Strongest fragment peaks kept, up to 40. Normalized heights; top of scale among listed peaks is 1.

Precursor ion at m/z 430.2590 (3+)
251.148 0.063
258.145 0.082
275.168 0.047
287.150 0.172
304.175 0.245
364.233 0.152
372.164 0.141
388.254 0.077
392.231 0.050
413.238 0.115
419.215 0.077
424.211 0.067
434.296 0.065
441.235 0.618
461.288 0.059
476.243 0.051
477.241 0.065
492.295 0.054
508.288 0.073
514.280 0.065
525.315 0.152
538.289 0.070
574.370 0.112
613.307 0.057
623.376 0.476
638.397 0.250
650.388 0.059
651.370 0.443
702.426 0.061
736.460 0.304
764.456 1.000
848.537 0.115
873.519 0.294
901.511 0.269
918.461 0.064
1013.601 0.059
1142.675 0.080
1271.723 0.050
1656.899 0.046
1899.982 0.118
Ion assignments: 251.148 is internal-LH; 258.145 is y2-NH3; 275.168 is y2; 287.150 is b2-NH3; 304.175 is b2; 364.233 is internal-LLH; 388.254 is y3; 413.238 is a3; 424.211 is b3-NH3; 441.235 is b3; 461.288 is internal-HPLL; 492.295 is internal-LHIQ; 508.288 is y4-NH3; 525.315 is y4; 538.289 is b4; 574.370 is internal-PLLHI; 623.376 is a5; 638.397 is y5; 651.370 is b5; 702.426 is internal-PLLHIQ; 736.460 is a6; 764.456 is b6; 848.537 is y7; 873.519 is a7; 901.511 is b7; 1142.675 is b9
Proposed sequence: FRHPLLHIQK
How sure: 0.99
Formula: C61H97N19O12
Theoretical neutral mass: 1287.7564 Da
Explained intensity: 85%
Backbone bonds with an ion: 8 of 9
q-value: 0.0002
Neutral mass: 1287.755 Da

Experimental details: Sample species: Mus musculus. The sample: treatment: proximity-dependent biotinylation of Lima1 interactors; extract: anti-biotin antibody enrichment of biotinylated peptides. Proteins were proteolysed with trypsin. The instrument in this experiment was timsTOF Pro. Charge deconvolution was applied to those fragments whose charge was readable.